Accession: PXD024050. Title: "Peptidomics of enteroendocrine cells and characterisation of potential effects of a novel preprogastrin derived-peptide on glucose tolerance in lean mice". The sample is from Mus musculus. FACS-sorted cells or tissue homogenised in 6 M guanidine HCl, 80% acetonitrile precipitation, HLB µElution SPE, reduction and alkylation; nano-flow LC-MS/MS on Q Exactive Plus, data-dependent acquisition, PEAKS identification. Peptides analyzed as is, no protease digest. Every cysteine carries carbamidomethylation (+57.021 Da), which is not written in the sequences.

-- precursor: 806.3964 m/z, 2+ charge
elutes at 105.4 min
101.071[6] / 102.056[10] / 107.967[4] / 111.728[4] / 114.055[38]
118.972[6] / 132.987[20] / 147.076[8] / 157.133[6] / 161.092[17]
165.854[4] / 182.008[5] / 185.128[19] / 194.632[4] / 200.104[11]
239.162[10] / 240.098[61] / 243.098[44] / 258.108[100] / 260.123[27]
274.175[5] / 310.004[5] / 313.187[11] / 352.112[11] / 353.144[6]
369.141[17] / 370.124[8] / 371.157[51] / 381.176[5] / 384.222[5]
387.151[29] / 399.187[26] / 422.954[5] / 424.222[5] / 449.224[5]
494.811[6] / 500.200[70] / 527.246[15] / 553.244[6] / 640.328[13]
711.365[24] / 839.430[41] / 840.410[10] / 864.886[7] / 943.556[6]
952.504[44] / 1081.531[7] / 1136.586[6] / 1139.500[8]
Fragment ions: 161.092 = y2+; 274.175 = y3+; 114.055 = b1+; 243.098 = b2+; 371.157 = b3+; 500.200 = b4+; 384.222 = y4-H2O+; 353.144 = b3-H2O+; 313.187 = internal QLA; 369.141 = internal EQE-H2O; 387.151 = internal EQE; 399.187 = internal EPTA; 527.246 = internal PTAEQ; 640.328 = internal PTAEQL; 101.071 = immonium Q; 102.056 = immonium E
Best candidate: (ac)-AEQEPTAEQLAQIAA 0.99
Chemical formula: C68H110N18O27; Monoisotopic mass: 1610.7788 Da; Precursor mass error: -0.3 ppm; Share of listed intensity explained: 42%; Bond coverage: 6 of 14; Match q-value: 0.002; Taxon: Mus musculus; Residues whose order the peaks leave open: P5-Q12